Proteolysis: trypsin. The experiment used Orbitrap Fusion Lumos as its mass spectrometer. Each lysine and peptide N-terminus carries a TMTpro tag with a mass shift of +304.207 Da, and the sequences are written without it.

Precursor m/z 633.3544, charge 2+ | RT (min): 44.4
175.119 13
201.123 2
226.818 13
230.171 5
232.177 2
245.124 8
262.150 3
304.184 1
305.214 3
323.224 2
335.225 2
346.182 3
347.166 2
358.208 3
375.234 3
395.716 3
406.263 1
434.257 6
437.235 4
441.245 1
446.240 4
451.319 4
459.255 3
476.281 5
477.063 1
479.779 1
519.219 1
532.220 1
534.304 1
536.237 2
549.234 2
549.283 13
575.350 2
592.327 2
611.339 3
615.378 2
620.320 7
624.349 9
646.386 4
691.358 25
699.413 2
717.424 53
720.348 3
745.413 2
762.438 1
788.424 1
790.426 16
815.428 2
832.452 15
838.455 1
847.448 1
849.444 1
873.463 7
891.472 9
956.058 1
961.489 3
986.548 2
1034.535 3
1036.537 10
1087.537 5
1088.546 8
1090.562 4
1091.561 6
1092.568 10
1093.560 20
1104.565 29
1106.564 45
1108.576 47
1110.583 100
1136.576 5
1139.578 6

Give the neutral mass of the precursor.
That works out to 1264.694 Da: (m/z − 1.00728) × 2.

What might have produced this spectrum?
EDAAVTLSR (prob. 0.99)

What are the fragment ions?
y1 = 175.12, y2-NH3 = 245.12, y2 = 262.15, intact tag = 305.21, y3-NH3 = 358.21, y3 = 375.23, a1 = 406.26, b1 = 434.26, y4-NH3 = 459.26, y4 = 476.28, b2 = 549.28, y5 = 575.35, a3 = 592.33, b3 = 620.32, precursor-H2O 2+ = 624.35, y6 = 646.39, b4 = 691.36, y7-H2O = 699.41, y7 = 717.42, b5 = 790.43, y8-NH3 = 815.43, y8 = 832.45, b6-H2O = 873.46, b6 = 891.47, b7-H2O = 986.55

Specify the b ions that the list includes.
b1, b2, b3, b4, b5 and b6.

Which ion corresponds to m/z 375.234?
m/z: 375.234 | Ion: y3 | Description: the last 3 residues (LSR), charge 1+

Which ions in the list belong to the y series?
y1, y2, y3, y4, y5, y6, y7 and y8.